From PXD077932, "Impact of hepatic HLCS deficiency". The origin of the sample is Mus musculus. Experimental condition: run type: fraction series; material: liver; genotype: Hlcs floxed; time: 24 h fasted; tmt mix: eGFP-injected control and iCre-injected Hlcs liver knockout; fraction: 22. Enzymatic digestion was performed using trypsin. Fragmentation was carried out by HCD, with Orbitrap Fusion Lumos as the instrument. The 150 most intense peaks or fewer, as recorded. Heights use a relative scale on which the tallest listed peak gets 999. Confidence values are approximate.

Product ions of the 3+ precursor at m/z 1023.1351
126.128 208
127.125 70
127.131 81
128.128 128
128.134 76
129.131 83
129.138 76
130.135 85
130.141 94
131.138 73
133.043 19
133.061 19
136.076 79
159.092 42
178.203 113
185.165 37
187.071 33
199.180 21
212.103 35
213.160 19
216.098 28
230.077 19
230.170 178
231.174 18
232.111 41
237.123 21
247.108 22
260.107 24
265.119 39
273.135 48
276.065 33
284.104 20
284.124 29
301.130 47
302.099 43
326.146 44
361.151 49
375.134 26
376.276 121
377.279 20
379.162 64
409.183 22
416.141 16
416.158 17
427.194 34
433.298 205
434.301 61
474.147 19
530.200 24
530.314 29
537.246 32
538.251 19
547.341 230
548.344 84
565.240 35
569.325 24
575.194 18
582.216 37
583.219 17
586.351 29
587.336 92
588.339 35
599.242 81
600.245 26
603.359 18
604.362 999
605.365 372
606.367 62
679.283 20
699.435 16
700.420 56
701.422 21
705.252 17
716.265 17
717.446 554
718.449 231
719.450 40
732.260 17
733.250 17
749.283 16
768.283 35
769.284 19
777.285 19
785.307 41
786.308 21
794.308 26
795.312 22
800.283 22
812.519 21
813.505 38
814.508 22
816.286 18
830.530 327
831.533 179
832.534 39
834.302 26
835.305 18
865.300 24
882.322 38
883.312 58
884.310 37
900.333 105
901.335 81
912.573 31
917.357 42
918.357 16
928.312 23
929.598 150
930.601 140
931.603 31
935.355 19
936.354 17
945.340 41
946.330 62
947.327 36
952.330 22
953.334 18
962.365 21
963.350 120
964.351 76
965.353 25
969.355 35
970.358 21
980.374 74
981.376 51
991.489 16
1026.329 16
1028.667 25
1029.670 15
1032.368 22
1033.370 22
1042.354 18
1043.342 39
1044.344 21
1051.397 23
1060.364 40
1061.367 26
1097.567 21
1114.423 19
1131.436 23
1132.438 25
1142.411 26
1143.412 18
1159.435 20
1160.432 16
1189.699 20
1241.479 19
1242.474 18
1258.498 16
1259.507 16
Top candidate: YTNWNDGEPNNTGDGEDC(+57.02)VVILGNGK(+229.16)
Certainty: 0.99
Bonds covered: 14 of 25
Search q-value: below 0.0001
Protein match: Mannose-binding protein C (Mbl2, P41317)
Taxon: Mus musculus
Neutral mass: 3066.383 Da
Residues whose order the peaks leave open: Y1-T2, G7-E8, P9-C18
Assigned peaks: tag reporter 126.128; tag reporter 127.125; tag reporter 127.131; tag reporter 128.128; tag reporter 128.134; tag reporter 129.131; tag reporter 129.138; tag reporter 130.135; tag reporter 130.141; tag reporter 131.138; imm C(cam) 133.043; imm Y 136.076; imm W 159.092; int. VI-CO 185.165; int. GE 187.071; int. PN 212.103; int. VI 213.160; int. TN 216.098; int. ND 230.077; intact tag 230.170; intact tag+i 231.174; int. C(+57.02)V-CO 232.111; a2 237.123; b2-H2O 247.108; int. C(+57.02)V 260.107; b2 265.119; int. NW-CO 273.135; int. DC(+57.02) 276.065; int. GEP 284.124; int. NW 301.130; int. DGE 302.099; int. PNN 326.146; b3-H2O 361.151; int. DC(+57.02)V 375.134; y1 376.276; y1+i 377.279; b3 379.162; int. NDGE 416.141; int. WND 416.158; int. PNNT 427.194; y2 433.298; y2+i 434.301; int. NWND 530.200; y3-NH3 530.314; a4 537.246; a4+i 538.251; y3 547.341; y3+i 548.344; b4 565.240; y4-H2O 586.351; y4-NH3 587.336; y4-NH3+i 588.339; int. PNNTGD 599.242; int. PNNTGD+i 600.245; y4 604.362; y4+i 605.365; y4+2i 606.367; b5 679.283; y5-NH3 700.420; y5-NH3+i 701.422; y5 717.446; y5+i 718.449; y5+2i 719.450; b6-NH3 777.285; b6 794.308; b6+i 795.312; y6-NH3 813.505; y6-NH3+i 814.508; y6 830.530; y6+i 831.533; y6+2i 832.534; b7-NH3 834.302; b7-NH3+i 835.305; y7-NH3 912.573; y7 929.598; y7+i 930.601; y7+2i 931.603; b8-H2O 962.365; b8-NH3 963.350; b8-NH3+i 964.351; b8-NH3+2i 965.353; b8 980.374; b8+i 981.376; y8 1028.667; y8+i 1029.670